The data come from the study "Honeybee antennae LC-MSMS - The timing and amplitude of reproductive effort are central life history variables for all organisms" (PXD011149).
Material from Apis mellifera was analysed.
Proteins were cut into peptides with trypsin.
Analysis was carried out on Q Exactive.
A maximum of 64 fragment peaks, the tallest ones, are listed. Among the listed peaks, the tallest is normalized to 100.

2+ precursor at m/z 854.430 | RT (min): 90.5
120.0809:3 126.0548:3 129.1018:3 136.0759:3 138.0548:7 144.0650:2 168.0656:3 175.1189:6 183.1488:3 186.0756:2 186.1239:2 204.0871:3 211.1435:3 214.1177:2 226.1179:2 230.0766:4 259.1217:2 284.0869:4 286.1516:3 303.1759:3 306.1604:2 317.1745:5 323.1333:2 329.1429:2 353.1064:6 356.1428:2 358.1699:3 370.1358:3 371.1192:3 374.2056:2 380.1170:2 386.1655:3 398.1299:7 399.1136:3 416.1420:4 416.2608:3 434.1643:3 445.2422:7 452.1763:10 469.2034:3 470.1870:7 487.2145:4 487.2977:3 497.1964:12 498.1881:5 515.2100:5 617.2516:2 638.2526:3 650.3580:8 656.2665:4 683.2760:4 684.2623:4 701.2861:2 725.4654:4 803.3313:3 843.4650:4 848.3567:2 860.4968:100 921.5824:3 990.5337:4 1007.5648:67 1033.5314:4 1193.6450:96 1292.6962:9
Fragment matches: y_1 at 175.1189, y_2 at 303.1759, y_3 at 416.2608, y_4 at 487.2977, y_5 at 650.3580, y_7 at 860.4968, y_8 at 1007.5648, y_9 at 1193.6450, b_4 at 416.1420, b_5 at 515.2100, b_6 at 701.2861, b_7 at 848.3567, y_2-17 at 286.1516, y_7-17 at 843.4650, y_8-17 at 990.5337, b_3-18 at 284.0869, b_4-18 at 398.1299, b_4-17 at 399.1136, b_5-18 at 497.1964, b_5-17 at 498.1881, b_6-18 at 683.2760, b_6-17 at 684.2623, a_5 at 487.2145, int. PI-28 at 183.1488, int. NV-28 at 186.1239, int. PI at 211.1435, int. NV at 214.1177, int. DN at 230.0766, int. DNV at 329.1429, int. PIY at 374.2056, int. GDNV at 386.1655, int. PIYA at 445.2422, imm. F at 120.0809, imm. Y at 136.0759
Top candidate: EGDNVWFPIYAIQR
Posterior probability: 99%
Mods: none
Calculated mass: 1706.8417 Da
Cleavages seen: 9 of 13
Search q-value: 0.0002
Protein: Uncharacterized protein LOC725621 (LOC725621, A0A7M7MTQ2)
Protein positions: 927-940
Observed mass: 1706.845 Da
Order taken from the database: E1-N4, P8-I9